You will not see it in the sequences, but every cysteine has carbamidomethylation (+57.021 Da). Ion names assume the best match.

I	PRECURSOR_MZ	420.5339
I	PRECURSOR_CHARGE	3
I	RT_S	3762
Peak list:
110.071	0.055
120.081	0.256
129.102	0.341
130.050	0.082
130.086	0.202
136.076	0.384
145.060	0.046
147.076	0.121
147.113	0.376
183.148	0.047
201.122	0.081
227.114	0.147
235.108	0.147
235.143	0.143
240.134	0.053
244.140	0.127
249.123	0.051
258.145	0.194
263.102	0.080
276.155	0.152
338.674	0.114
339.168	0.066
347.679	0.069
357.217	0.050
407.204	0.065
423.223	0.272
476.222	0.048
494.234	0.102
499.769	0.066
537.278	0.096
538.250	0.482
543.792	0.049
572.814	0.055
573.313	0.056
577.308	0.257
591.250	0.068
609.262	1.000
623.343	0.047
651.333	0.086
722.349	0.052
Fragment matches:
* 147.113 = y1
* 276.155 = y2
* 423.223 = y3
* 538.250 = y4
* 651.333 = y5
* 244.140 = b2
* 407.204 = b3
* 494.234 = b4
* 609.262 = b5
* 722.349 = b6
* 129.102 = y1-H2O
* 130.086 = y1-NH3
* 258.145 = y2-H2O
* 227.114 = b2-NH3
* 476.222 = b4-H2O
* 591.250 = b5-H2O
* 235.108 = int(DF-CO)
* 263.102 = int(DF)
* 120.081 = F immonium
* 136.076 = Y immonium
Best match: SRYSDLDFEK
How sure: confident
PTMs: none
Calculated mass: 1258.5830 Da
Matched intensity: 74%
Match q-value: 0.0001
Source protein: Adhesion G protein-coupled receptor B3 (ADGRB3, O60242)
Species: Homo sapiens
Order not fixed by the main ion series: S1-R2

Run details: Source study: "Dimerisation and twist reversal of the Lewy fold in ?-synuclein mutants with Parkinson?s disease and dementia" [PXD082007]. The sample comes from Homo sapiens. The enzyme used for digestion was trypsin. Ion dissociation was performed by HCD.